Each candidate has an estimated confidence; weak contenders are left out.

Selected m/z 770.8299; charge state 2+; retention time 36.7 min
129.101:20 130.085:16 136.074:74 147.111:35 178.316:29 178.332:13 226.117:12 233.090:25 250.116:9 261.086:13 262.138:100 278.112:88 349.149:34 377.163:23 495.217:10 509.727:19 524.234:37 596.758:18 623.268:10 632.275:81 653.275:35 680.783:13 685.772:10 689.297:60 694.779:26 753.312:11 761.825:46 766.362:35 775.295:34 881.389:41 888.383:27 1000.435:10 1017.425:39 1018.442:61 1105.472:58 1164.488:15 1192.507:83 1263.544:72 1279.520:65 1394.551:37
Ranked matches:
#1 YNASSHDIEFDDK - very high
Precursor error: -1.6 ppm
Cleavages seen: 12 of 12
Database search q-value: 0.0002
Measured neutral mass: 1539.645 Da
Cleavage: one end was not made by the enzyme
Order taken from the database: none
Fragment matches:
mz,ion
129.101,y1-H2O
130.085,y1-NH3
136.074,imm(Y)
147.111,y1
250.116,a2
261.086,b2-NH3
262.138,y2
278.112,b2
349.149,b3
377.163,y3
495.217,int(HDIE)
509.727,y8++
524.234,y4
596.758,y10++
623.268,y11-H2O++
632.275,y11++
653.275,y5
680.783,y12-NH3++
689.297,y12++
761.825,p-H2O++
766.362,y6
775.295,b7
881.389,y7
888.383,b8
1000.435,y8-H2O
1017.425,b9
1018.442,y8
1105.472,y9
1164.488,b10
1192.507,y10
1263.544,y11
1279.520,b11
1394.551,b12

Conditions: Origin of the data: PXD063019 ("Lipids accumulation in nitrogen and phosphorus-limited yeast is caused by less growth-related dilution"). Species in the dataset: Yarrowia lipolytica and Rhodotorula toruloides. Conditions of this sample: strain: IFO0880; material: cells; method: label-free data-dependent acquisition, Orbitrap Fusion Lumos. Digested with trypsin. The method of fragmentation was HCD.